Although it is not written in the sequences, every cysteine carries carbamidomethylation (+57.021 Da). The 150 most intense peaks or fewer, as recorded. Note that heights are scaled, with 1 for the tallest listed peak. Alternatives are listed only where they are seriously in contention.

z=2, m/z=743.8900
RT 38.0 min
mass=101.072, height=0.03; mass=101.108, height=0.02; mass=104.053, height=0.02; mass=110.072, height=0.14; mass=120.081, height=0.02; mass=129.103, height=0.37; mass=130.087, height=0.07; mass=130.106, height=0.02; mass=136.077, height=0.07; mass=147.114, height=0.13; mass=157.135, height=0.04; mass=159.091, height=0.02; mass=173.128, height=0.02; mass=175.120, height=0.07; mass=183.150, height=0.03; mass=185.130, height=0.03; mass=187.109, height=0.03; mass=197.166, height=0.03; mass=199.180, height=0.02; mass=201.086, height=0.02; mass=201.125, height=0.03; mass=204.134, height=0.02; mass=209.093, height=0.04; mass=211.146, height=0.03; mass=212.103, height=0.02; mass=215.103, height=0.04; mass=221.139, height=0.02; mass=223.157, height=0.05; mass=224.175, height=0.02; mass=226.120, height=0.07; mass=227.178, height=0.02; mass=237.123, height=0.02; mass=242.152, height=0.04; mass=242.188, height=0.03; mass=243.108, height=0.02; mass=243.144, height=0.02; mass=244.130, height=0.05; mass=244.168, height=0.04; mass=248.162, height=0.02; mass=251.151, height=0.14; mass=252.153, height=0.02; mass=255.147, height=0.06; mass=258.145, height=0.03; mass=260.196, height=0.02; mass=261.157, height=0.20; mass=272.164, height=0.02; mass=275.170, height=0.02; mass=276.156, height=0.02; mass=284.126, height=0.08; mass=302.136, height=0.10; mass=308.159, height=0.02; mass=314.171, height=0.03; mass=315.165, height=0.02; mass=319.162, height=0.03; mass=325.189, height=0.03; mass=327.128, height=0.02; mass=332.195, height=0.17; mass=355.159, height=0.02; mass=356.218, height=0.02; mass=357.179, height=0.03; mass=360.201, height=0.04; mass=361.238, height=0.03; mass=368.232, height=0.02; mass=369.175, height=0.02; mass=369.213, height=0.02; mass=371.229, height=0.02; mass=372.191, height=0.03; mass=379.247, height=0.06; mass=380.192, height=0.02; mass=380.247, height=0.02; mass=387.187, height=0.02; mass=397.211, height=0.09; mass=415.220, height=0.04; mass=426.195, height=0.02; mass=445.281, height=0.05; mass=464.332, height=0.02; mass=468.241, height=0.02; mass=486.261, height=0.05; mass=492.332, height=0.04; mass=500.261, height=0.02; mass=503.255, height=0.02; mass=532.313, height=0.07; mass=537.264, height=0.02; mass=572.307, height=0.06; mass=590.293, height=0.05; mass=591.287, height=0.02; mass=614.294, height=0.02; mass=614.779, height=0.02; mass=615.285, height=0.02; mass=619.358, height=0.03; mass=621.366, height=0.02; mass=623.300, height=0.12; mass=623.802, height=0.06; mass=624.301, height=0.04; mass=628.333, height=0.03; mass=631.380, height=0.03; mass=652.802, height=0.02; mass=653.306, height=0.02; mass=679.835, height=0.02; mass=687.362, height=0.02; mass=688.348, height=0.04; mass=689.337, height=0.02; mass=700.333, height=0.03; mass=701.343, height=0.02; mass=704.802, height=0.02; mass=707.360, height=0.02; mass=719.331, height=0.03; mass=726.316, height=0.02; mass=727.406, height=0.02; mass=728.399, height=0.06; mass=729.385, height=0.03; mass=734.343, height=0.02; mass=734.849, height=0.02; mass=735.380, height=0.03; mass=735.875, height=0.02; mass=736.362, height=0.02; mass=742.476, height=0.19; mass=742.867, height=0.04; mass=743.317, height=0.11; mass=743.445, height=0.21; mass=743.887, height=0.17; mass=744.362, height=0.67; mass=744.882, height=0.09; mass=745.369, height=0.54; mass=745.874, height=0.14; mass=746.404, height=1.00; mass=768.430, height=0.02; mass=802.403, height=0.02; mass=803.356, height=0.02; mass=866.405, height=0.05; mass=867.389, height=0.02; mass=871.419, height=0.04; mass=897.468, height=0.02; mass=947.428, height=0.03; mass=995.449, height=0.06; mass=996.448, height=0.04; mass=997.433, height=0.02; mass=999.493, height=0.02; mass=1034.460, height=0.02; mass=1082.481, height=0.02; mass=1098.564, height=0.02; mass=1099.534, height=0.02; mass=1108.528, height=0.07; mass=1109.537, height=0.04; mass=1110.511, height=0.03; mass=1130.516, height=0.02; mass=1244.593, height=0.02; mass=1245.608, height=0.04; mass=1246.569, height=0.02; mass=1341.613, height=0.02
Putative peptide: KLHLEFESNQNK (very high, 99%)
Modifications: none
Chemical formula: C65H103N19O21
Monoisotopic mass: 1485.7576 Da
Cleavages seen: 10 of 11
Taxon: Candida albicans
Order not fixed by the main ion series: K1-L2
Fragment ions: 101.07 = Imm-Q; 101.11 = a(1); 110.07 = Imm-H; 120.08 = Imm-F; 129.10 = y(1)-H2O; 130.09 = y(1)-NH3; 130.11 = y(1)-H2O isotope; 147.11 = y(1); 224.18 = b(2)-H2O; 242.19 = b(2); 243.14 = y(2)-H2O; 244.13 = y(2)-NH3; 261.16 = y(2); 361.24 = b(3)-H2O; 372.19 = y(3)-NH3; 379.25 = b(3); 380.19 = int HLE; 380.25 = b(3) isotope; 492.33 = b(4); 503.26 = y(4); 590.29 = y(5); 614.29 = y(10)-H2O^2+; 623.30 = y(10)^2+; 623.80 = y(10)^2+ isotope; 624.30 = y(10)^2+ 2nd isotope; 719.33 = y(6); 735.38 = parent-NH3^2+; 743.89 = parent^2+; 866.41 = y(7); 995.45 = y(8); 996.45 = y(8) isotope; 1098.56 = b(9); 1108.53 = y(9); 1109.54 = y(9) isotope

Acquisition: The sample was taken from Candida albicans. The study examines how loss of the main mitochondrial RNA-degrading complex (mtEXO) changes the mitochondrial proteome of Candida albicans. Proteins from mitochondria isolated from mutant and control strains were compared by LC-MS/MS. Sample conditions: material: isolated mitochondria; extract: FASP trypsin digest. Protease: trypsin. Acquisition: HCD on LTQ Orbitrap Elite.